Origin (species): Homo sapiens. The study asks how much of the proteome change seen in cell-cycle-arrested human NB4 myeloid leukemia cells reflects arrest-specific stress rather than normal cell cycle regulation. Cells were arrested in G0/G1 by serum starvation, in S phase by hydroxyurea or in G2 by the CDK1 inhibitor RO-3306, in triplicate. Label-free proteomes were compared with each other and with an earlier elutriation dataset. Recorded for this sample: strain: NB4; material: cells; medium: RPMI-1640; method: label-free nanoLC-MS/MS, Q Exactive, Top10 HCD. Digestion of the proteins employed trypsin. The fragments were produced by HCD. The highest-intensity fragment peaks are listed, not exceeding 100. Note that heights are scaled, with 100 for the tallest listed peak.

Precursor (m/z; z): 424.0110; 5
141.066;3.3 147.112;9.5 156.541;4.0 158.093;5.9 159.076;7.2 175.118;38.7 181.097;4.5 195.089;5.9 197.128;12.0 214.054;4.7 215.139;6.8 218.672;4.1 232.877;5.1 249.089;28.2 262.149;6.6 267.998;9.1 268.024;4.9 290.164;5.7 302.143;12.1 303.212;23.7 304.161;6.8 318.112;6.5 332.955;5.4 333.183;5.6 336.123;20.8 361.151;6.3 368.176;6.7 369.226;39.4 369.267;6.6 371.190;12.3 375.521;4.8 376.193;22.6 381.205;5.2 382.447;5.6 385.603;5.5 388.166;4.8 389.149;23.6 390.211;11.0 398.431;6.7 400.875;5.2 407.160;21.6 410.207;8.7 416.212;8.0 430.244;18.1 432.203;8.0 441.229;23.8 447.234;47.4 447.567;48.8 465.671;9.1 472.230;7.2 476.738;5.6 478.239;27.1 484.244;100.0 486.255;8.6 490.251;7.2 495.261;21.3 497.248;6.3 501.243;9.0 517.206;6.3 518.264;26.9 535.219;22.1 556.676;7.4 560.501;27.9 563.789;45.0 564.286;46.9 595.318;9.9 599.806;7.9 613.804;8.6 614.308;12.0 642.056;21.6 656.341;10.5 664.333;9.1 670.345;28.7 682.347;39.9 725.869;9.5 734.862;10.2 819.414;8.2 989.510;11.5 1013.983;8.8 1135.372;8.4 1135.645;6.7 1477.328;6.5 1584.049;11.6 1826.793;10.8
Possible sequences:
1) TM(ox)SAQIEGGVHGLHSYEKR, 0.99
Chemical formula: C89H142N28O30S
Share of listed intensity explained: 49%
Organism: Homo sapiens
Measured neutral mass: 2115.019 Da
Annotation: y12(3+) 13C (447.567), y12(3+) (447.234), y9(2+) 13C (564.286), y9(2+) (563.789), y5 (682.347), y1 (175.118), y12(2+) (670.345), b2 (249.089), y2 (303.212), b4-H2O (389.149), y9(3+) (376.193), b5 (535.219), b4 (407.160), y8(2+) (495.261), b3 (336.123), int QIE (371.190), y8 (989.510), y13(2+) (734.862), y4 (595.318), y13-H2O(2+) (725.869), y5-H2O (664.333), int LHSY (501.243), y6(2+) (410.207), y8-H2O(2+) (486.255), y6 (819.414), y13(3+) (490.251), b3-H2O (318.112), b5-H2O (517.206), y1-NH3 (158.093)